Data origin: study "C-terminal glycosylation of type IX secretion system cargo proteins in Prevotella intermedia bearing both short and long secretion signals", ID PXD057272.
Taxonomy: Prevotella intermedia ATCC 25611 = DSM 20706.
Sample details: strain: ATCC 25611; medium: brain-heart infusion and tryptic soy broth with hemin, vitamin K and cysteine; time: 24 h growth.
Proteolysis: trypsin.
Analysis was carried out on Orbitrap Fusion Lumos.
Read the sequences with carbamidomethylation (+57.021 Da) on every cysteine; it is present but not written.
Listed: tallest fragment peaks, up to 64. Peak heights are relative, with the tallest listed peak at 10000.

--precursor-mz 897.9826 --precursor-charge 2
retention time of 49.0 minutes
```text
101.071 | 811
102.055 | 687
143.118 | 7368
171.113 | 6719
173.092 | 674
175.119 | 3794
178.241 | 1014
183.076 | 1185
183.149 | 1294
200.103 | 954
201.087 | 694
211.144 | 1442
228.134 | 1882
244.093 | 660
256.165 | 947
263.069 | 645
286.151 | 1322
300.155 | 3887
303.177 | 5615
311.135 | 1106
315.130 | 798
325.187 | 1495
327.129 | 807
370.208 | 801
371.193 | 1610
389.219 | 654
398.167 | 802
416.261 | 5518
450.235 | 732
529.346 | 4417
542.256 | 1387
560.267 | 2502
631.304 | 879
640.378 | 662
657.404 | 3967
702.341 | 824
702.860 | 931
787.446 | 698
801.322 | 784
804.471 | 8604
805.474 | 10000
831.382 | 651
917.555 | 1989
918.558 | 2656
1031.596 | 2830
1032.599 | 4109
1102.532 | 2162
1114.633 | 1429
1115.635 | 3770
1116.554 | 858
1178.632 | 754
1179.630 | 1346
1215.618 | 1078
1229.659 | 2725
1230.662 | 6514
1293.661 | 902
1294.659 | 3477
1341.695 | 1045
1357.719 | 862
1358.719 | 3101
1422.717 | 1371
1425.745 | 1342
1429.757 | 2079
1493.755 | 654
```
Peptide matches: {"AALNPIISAIEAAP(ox)NDAK": "25%"}
Precursor neutral mass: 1793.951 Da
Explained peaks: 102.055 (E immonium) | 256.165 (b3) | 370.208 (b4) | 450.235 (b5-NH3) | 542.256 (y5-H2O) | 560.267 (y5) | 631.304 (y6) | 702.341 (y7) | 831.382 (y8) | 1102.532 (y11) | 1215.618 (y12) | 1425.745 (y14)